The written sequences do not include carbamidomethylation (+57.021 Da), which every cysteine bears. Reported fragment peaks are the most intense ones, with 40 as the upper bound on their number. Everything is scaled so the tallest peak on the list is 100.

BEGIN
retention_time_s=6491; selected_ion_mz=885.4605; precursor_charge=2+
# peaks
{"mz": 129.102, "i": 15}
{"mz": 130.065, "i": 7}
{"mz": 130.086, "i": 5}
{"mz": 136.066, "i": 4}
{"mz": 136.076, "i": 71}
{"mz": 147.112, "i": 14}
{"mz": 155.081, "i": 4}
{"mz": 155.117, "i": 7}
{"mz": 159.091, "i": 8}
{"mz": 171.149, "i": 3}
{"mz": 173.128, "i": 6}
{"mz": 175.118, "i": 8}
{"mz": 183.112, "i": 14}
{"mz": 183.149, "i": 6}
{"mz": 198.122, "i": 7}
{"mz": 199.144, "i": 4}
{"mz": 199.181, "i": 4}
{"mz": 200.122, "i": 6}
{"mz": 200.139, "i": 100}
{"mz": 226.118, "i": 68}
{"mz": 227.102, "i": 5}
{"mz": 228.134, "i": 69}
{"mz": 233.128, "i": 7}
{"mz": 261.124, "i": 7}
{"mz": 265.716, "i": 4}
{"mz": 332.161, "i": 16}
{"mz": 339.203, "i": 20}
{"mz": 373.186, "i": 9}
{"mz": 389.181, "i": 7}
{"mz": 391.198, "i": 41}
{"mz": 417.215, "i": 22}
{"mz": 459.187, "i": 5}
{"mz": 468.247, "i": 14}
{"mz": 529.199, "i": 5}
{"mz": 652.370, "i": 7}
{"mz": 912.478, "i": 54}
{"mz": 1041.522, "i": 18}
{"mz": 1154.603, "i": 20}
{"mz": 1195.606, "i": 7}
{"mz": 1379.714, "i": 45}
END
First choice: NLYPQIEPYSTGFLK
Certainty: firm
Other possibilities: none
Modified residues: none; Formula: C84H124N18O24; Theoretical neutral mass: 1768.9036 Da; Precursor error: +1.6 ppm; Explained intensity: 80%; Backbone bonds with an ion: 7 of 14; Protein: Proline iminopeptidase (LOC100793450, I1ME45); Position in protein: 73-87; Species: Glycine max; Residues whose order the peaks leave open: N1-L2, P4-Q5, P8-Y9, S10-L14
Fragment ions: 129.10 = y1-18, 130.09 = y1-17, 136.08 = imm. Y, 147.11 = y1, 198.12 = int PQ-28, 200.14 = a2, 226.12 = int PQ, 227.10 = int EP, 228.13 = b2, 233.13 = int YP-28, 261.12 = int YP, 339.20 = int PQI, 373.19 = b3-18, 389.18 = int YPQ, 391.20 = b3, 652.37 = y6, 912.48 = y8, 1041.52 = y9, 1154.60 = y10, 1379.71 = y12

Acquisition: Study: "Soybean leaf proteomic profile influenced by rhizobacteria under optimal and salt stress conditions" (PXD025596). This sample is of Glycine max origin. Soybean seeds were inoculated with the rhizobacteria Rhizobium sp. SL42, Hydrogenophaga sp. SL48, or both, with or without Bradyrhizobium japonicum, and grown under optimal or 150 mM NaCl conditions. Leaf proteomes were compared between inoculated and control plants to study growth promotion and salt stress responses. Conditions of this sample: material: leaf; setting: growth chamber, vermiculite; time: 28 days after planting. The proteins underwent trypsin digestion. Analysis was carried out on Q Exactive HF.